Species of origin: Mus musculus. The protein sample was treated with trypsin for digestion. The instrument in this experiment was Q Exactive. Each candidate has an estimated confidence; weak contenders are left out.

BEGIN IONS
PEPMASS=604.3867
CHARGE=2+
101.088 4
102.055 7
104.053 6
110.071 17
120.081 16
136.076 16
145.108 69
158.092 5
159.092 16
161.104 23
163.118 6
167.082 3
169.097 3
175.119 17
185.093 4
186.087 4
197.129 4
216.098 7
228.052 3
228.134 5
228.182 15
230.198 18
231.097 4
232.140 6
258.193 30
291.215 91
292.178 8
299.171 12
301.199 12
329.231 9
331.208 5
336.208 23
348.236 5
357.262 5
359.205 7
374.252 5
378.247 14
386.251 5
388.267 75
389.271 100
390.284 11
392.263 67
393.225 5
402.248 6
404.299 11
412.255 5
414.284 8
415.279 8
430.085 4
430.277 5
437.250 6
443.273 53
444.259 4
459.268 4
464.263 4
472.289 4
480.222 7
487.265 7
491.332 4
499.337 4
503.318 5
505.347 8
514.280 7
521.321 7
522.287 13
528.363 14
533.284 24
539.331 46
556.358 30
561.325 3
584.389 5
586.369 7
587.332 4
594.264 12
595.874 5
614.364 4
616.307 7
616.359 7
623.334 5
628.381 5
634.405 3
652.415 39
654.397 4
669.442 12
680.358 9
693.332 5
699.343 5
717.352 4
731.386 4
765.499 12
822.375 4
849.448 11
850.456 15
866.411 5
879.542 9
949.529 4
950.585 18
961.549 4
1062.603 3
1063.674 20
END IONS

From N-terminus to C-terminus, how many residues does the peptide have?
It contains 8 residues.

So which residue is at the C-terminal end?
Residue: lysine (K).

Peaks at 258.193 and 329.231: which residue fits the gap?
The difference is 71.038, which corresponds to alanine (A), residue mass 71.037.

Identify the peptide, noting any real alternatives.
#1 (+144.10)-LANILFTK(+144.10) [99%]

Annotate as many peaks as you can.
Imm-F	120.081
whole tag	145.108
a1	230.198
b1	258.193
y1	291.215
internal ANI	299.171
b2	329.231
y2-H2O	374.252
y2	392.263
internal ANIL	412.255
a3	415.279
b3	443.273
y3-H2O	521.321
a4	528.363
y3	539.331
b4	556.358
precursor-NH3(2+)	595.874
y4-H2O	634.405
y4	652.415
b5	669.442
y5	765.499
y6	879.542
y7	950.585

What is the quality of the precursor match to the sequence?
The deviation from the calculated m/z of 604.3863 is +0.7 ppm.

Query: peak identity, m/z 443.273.
The peak at m/z 443.273 is b3: the first 3 residues (LAN), charge 1+.